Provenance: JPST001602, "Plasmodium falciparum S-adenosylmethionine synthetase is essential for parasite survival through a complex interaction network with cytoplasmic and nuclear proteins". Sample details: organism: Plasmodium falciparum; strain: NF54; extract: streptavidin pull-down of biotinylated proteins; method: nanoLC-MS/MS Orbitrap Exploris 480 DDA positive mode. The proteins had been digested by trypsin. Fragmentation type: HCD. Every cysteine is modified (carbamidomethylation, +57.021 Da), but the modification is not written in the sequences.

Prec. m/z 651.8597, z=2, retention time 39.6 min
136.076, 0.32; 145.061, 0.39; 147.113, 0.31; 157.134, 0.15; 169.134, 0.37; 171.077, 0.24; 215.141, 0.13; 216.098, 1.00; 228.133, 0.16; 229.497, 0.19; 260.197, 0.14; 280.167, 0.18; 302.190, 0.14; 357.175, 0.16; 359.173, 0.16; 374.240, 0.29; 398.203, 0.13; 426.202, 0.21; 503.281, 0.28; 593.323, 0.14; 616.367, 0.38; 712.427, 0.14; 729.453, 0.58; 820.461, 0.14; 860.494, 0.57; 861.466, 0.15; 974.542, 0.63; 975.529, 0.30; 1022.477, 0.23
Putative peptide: SGALNMLLENLK (prob. 99%)
Elemental formula: C56H99N15O18S; Theoretical neutral mass: 1301.7013 Da; Precursor mass error: +2.7 ppm; Cleavages seen: 10 of 11; Observed mass: 1301.705 Da; Residues whose order the peaks leave open: S1-G2
Peak assignments:
136.076, 0.32 "unassigned"; 145.061, 0.39 "b2"; 147.113, 0.31 "y1"; 157.134, 0.15 "unassigned"; 169.134, 0.37 "unassigned"; 171.077, 0.24 "unassigned"; 215.141, 0.13 "unassigned"; 216.098, 1.00 "b3"; 228.133, 0.16 "internal LN"; 229.497, 0.19 "unassigned"; 260.197, 0.14 "y2"; 280.167, 0.18 "unassigned"; 302.190, 0.14 "unassigned"; 357.175, 0.16 "internal LEN"; 359.173, 0.16 "internal LNM"; 374.240, 0.29 "y3"; 398.203, 0.13 "unassigned"; 426.202, 0.21 "b5-NH3"; 503.281, 0.28 "y4"; 593.323, 0.14 "unassigned"; 616.367, 0.38 "y5"; 712.427, 0.14 "y6-NH3"; 729.453, 0.58 "y6"; 820.461, 0.14 "unassigned"; 860.494, 0.57 "y7"; 861.466, 0.15 "unassigned"; 974.542, 0.63 "y8"; 975.529, 0.30 "unassigned"; 1022.477, 0.23 "unassigned"